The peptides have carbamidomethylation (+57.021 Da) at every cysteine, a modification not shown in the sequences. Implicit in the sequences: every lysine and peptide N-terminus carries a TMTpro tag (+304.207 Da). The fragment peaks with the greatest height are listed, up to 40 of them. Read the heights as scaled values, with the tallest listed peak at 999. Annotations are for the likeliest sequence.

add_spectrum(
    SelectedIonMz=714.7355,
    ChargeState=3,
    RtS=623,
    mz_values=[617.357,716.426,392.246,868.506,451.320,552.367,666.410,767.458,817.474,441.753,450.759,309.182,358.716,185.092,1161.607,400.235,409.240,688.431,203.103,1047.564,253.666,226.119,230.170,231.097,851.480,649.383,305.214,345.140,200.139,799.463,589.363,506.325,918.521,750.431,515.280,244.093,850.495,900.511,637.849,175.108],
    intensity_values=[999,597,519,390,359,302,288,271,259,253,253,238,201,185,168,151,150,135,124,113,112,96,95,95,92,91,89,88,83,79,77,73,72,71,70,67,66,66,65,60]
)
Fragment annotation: {"b3": 617.357, "b4": 716.426, "b1": 392.246, "y5": 868.506, "y1": 451.320, "y2": 552.367, "y3": 666.410, "y4": 767.458, "b5": 817.474, "internal TT-H2O": 185.092, "b8": 1161.607, "a4": 688.431, "internal TT": 203.103, "b7": 1047.564, "internal PQ": 226.119, "internal TE": 231.097, "y5-NH3": 851.480, "y3-NH3": 649.383, "tag ion": 305.214, "internal TEN": 345.140, "b5-H2O": 799.463, "a3": 589.363, "b6": 918.521, "y4-NH3": 750.431, "internal EN": 244.093, "y5-H2O": 850.495, "b6-H2O": 900.511, "internal TT-CO": 175.108}
Plausible peptides:
* SPQVTTENITTNTK | very strong, 99%
Theoretical neutral mass: 2141.1825 Da
Precursor error: +1.0 ppm
Intensity explained: 77%
Backbone bonds with an ion: 12 of 13
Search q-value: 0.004
From protein: Proliferation marker protein Ki-67 (Mki67, E9PVX6)
Protein positions: 1000-1013
Species: Mus musculus

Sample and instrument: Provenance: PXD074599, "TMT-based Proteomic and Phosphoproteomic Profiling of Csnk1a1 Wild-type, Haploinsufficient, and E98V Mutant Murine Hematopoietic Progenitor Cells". The sample is from Mus musculus. The sample: material: hematopoietic progenitor cells; extract: total proteome; mixed genotypes: Csnk1a1 wild type, heterozygous floxed, haploinsufficient, E98V mutant; fraction: 28. The protease used was trypsin. Spectra from Orbitrap Exploris 480, fragmentation method HCD.